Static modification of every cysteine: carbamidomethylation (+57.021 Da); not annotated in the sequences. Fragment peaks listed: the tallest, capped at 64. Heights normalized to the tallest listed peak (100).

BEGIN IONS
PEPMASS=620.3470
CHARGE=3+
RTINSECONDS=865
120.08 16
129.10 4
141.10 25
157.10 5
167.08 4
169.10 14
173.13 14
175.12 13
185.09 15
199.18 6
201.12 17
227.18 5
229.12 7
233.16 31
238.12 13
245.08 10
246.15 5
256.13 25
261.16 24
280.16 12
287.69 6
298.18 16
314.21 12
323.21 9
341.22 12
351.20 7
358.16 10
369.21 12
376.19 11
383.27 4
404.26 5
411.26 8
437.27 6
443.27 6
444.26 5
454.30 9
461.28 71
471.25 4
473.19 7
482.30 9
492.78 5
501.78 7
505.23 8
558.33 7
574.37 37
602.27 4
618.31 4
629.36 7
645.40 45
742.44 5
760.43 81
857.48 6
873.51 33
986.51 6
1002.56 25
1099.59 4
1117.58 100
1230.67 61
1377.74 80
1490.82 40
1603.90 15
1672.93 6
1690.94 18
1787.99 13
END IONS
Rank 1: APSIIFIDELDAIGTKR
P(correct): 99%
Formula: C84H139N21O26; Theoretical neutral mass: 1858.0200 Da; Explained intensity: 97%; Bonds covered: 15 of 16; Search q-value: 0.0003; Neutral mass: 1858.019 Da; Residues whose order the peaks leave open: T15-K16
Peak annotations: [(120.08, "imm F"), (141.10, "a2"), (157.10, "PS-CO internal"), (167.08, "PS-H2O internal"), (169.10, "b2"), (173.13, "SI-CO internal"), (175.12, "y1"), (185.09, "PS internal"), (199.18, "II-CO internal"), (201.12, "SI internal"), (227.18, "II internal"), (229.12, "ID internal"), (233.16, "IF-CO internal"), (238.12, "b3-H2O"), (245.08, "DE internal"), (256.13, "b3"), (261.16, "IF internal"), (280.16, "PSI-H2O internal"), (287.69, "y5 2+"), (298.18, "PSI internal"), (314.21, "SII internal"), (323.21, "y6 2+"), (341.22, "a4"), (351.20, "b4-H2O"), (358.16, "IDE internal"), (369.21, "b4"), (376.19, "FID internal"), (404.26, "y3"), (411.26, "PSII internal"), (443.27, "y4-H2O"), (444.26, "y4-NH3"), (454.30, "a5"), (461.28, "y4"), (471.25, "IDEL internal"), (473.19, "DELD internal"), (482.30, "b5"), (492.78, "y9-H2O 2+"), (501.78, "y9 2+"), (505.23, "FIDE internal"), (558.33, "PSIIF internal"), (574.37, "y5"), (629.36, "b6"), (645.40, "y6"), (742.44, "b7"), (760.43, "y7"), (857.48, "b8"), (873.51, "y8"), (986.51, "b9"), (1002.56, "y9"), (1117.58, "y10"), (1230.67, "y11"), (1377.74, "y12"), (1490.82, "y13"), (1603.90, "y14"), (1672.93, "y15-H2O"), (1690.94, "y15"), (1787.99, "y16")]

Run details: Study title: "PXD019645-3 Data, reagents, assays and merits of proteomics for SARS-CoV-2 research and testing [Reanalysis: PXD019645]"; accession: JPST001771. Sample details: material: cells. Digestion of the proteins employed trypsin. Instrument for these spectra: Orbitrap Fusion Lumos.